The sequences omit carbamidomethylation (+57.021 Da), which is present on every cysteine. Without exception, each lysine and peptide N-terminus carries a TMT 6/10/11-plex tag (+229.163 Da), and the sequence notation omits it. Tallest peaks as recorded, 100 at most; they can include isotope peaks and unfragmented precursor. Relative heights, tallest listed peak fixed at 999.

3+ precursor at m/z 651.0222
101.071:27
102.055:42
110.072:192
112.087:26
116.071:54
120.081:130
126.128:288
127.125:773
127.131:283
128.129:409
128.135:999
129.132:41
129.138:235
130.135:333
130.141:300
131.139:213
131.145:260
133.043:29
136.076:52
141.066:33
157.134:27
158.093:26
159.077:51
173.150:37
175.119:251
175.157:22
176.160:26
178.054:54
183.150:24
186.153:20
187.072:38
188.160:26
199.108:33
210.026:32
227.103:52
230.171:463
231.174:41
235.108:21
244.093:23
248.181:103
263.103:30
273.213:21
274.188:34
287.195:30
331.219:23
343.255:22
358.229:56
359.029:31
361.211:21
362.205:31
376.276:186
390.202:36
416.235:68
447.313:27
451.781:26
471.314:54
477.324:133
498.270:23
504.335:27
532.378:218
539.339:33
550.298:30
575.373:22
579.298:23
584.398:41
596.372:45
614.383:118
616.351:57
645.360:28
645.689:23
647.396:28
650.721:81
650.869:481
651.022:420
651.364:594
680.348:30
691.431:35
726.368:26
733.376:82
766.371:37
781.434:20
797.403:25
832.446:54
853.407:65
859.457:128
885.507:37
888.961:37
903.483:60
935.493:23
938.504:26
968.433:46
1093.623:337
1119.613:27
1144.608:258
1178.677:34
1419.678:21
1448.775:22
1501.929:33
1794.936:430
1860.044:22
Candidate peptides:
1) CLTEVALCQDKR	high
Modified residues: only the fixed ones
Theoretical neutral mass: 1950.0432 Da
Precursor error: +0.8 ppm
Matched intensity: 54%
Bonds covered: 8 of 11
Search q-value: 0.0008
Protein: Serine-protein kinase ATM (ATM, Q13315)
Residues: 458-469
Species: Homo sapiens
Marked peaks: 175.12 = y1; 532.38 = y2; 935.49 = y5; 1119.61 = y7; 1448.78 = y10; 781.43 = y11(2+); 390.20 = b1; 733.38 = b4; 832.45 = b5; 903.48 = b6; 1419.68 = b10; 158.09 = y1-17; 362.21 = a1; 651.02 = prec(3+); 101.07 = immonium Q; 102.06 = immonium E; 112.09 = immonium R-17; 133.04 = immonium C(cam); 230.17 = cleaved tag; 126.13 = reporter ion; 127.13 = reporter ion; 127.13 = reporter ion; 128.13 = reporter ion; 128.14 = reporter ion; 129.13 = reporter ion; 129.14 = reporter ion; 130.14 = reporter ion; 130.14 = reporter ion; 131.14 = reporter ion; 131.15 = reporter ion; 231.17 = cleaved tag 13C

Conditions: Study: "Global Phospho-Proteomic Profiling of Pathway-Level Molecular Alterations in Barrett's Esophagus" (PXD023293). This sample is of Homo sapiens origin. Pilot study mapping proteome and phosphoproteome changes in Barrett's esophagus lesions versus paired adjacent normal squamous tissue and biopsies from non-Barrett's patients. Two cohorts of ten biopsies each (discovery, deeply fractionated; validation, shallow) were TMT-multiplexed, with phosphopeptide enrichment. Sample details: material: esophageal biopsy; multiplexed: Barrett's esophagus, paired adjacent normal and non-Barrett's control biopsies. Digested with trypsin. Run on Q Exactive HF-X. Processing: isotope clusters collapsed and converted to charge 1; other peaks left as measured.